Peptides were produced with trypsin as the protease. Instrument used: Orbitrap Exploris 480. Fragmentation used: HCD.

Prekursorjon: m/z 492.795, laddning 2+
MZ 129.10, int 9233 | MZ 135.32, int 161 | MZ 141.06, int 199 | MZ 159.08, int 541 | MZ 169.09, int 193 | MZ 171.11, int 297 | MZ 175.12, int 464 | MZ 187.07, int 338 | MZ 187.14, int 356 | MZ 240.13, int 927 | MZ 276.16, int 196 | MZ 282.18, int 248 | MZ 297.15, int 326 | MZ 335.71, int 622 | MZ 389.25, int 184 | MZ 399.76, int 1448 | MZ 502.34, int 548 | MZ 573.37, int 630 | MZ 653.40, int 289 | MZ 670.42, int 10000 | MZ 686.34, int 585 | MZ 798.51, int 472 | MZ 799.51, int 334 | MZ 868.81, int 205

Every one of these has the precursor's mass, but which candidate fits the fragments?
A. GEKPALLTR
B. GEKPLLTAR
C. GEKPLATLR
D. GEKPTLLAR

A, that is, GEKPALLTR. Matching the b and y ions to the spectrum gives 10 for A, 7 for B, 8 for C and 7 for D.

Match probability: 99%
Peaks accounted for: 670.42 y6; 399.76 y7 2+; 573.37 y5; 335.71 y6 2+; 502.34 y4; 159.08 a2; 798.51 y7; 175.12 y1; 187.07 b2; 297.15 b3-H2O; 653.40 y6-NH3; 282.18 PAL internal; 276.16 y2; 169.09 PA internal; 389.25 y3